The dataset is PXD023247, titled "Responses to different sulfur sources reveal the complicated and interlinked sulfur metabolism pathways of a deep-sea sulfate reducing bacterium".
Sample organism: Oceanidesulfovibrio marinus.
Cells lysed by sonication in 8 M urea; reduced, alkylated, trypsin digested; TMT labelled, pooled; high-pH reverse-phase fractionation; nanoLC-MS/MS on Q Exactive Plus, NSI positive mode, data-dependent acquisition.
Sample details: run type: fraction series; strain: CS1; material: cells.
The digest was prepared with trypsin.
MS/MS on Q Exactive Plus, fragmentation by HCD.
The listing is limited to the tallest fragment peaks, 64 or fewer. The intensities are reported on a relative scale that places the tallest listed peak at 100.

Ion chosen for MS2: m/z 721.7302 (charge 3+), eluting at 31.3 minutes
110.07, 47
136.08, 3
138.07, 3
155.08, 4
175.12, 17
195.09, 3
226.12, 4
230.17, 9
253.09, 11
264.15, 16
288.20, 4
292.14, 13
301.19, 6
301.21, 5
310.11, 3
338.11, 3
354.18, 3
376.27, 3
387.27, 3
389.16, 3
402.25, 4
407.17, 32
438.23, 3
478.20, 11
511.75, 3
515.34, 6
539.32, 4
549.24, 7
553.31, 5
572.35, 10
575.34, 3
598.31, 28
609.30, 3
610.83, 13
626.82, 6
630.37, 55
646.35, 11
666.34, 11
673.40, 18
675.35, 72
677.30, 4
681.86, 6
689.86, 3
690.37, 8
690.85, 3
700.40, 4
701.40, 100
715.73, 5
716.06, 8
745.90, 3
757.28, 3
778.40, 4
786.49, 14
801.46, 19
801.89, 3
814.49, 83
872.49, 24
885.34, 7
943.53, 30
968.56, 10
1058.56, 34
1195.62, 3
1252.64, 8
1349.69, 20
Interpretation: (tmt)-ATLDAIPGHDAAQTGQVLR
Confidence in the match: firm
Chemical formula: C90[13C]4H156N27[15N]O30
Calculated monoisotopic mass: 2162.1647 Da
Error: +1.9 ppm
Explained intensity: 89%
Bonds covered: 17 of 18
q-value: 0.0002
Precursor neutral mass: 2162.169 Da
Stretches of unproven order: G15-Q16
Peak labels: 701.40: b5, 814.49: b6, 675.35: y13^2+, 630.37: b4, 110.07: H immonium, 1058.56: y10, 407.17: int. PGHD, 943.53: y9, 598.31: y11^2+, 872.49: y8, 1349.69: y13, 801.46: y7, 673.40: y6, 175.12: y1, 786.49: a6, 610.83: b10^2+, 292.14: int. PGH, 253.09: int. HD, 666.34: y13-18^2+, 646.35: b11^2+, 478.20: int. PGHDA, 968.56: b8, 572.35: y5, 230.17: whole tag, 1252.64: y12, 716.06: precursor-17^3+, 549.24: int. PGHDAA, 626.82: y12^2+, 681.86: b12^2+, 515.34: b3, 301.21: b1, 553.31: b9^2+, 715.73: precursor-18^3+, 402.25: b2, 288.20: y2, 155.08: int. PG, 387.27: y3, 1195.62: y11, 195.09: int. GH, 310.11: int. GHD, 745.90: b13^2+